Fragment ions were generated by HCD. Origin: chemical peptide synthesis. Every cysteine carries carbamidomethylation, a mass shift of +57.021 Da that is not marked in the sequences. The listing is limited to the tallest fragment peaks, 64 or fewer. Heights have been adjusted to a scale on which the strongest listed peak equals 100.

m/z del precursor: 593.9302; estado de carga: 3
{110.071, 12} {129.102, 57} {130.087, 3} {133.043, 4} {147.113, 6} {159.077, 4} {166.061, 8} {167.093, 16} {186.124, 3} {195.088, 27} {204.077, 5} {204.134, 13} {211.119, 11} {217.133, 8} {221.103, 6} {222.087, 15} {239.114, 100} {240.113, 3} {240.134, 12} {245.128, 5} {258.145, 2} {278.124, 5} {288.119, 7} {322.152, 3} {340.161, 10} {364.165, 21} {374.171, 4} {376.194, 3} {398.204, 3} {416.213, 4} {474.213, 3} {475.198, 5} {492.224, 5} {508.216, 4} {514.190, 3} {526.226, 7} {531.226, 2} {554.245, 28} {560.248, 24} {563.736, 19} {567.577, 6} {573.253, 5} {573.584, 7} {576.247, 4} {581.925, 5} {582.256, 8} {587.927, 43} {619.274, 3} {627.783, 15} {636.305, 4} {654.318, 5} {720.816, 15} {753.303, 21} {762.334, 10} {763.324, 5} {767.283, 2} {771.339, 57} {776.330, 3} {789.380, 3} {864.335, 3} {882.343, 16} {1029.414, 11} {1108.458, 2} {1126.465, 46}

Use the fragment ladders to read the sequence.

For precursor m/z 593.9302 and charge 3+: neutral mass 1778.769 Da.

y ladder as read from the C-terminus, with water plus a proton (19.018) as the base:
y1 147.113: +128.095 = K
y2 204.134: +57.021 = G
y3 364.165: +160.031 = C(+57.02)
y4 492.224: +128.059 = Q
y6 753.303: +261.079 = a gap (could be C(+57.02) + T, or M(+15.99) + N, in either order)
y7 882.343: +129.040 = E
y8 1029.414: +147.071 = F
y9 1126.465: +97.051 = P
Difference between MH+ and the last y ion: 653.31 = a gap that this step does not resolve

b ladder, read from the N-terminal end, beginning with a proton (1.007):
b2 239.114: +238.107 = a gap (could be H + T, in either order)
b3 340.161: +101.047 = T
b? 526.226: +186.065 = a gap (could be W, or A + D, or E + G, in either order)
b? 654.318: +128.092 = K

Result: <238.107>T<186.065>KPFE<261.079>QCGK, incomplete where a mass is shown.

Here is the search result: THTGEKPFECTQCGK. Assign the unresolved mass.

238.107 = TH (calculated 238.107)
186.065 = GE (calculated 186.064)
261.079 = C[Carbamidomethyl]T (calculated 261.078)
Peptide mass: 1778.772 Da (calculated).

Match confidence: 99%
Annotation: 239.114 is b(2), 771.339 is y(13)++, 129.102 is y(1)-H2O, 1126.465 is y(9), 587.927 is prec-H2O+++, 560.248 is y(14)+++, 753.303 is y(6), 364.165 is y(3), 563.736 is y(9)++, 882.343 is y(7), 720.816 is y(12)++, 627.783 is y(10)++, 204.134 is y(2), 110.071 is immonium H, 240.134 is int(EK-H2O), 1029.414 is y(8), 211.119 is a(2), 340.161 is b(3), 762.334 is y(13)-H2O++, 217.133 is int(PF-CO), 288.119 is int(TGE), 526.226 is b(5), 221.103 is b(2)-H2O, 147.113 is y(1), 492.224 is y(4), 475.198 is y(4)-NH3, 654.318 is b(6), 245.128 is int(PF), 133.043 is immonium C(cam), 159.077 is int(TG), 374.171 is int(PFE), 636.305 is b(6)-H2O, 508.216 is b(5)-H2O, 416.213 is int(TGEK), 576.247 is y(5)-NH3, 130.087 is y(1)-NH3, 186.124 is y(2)-H2O, 864.335 is y(7)-H2O, 474.213 is y(4)-H2O, 322.152 is b(3)-H2O, 376.194 is b(7)++, 619.274 is y(10)-NH3++, 1108.458 is y(9)-H2O, 258.145 is int(EK)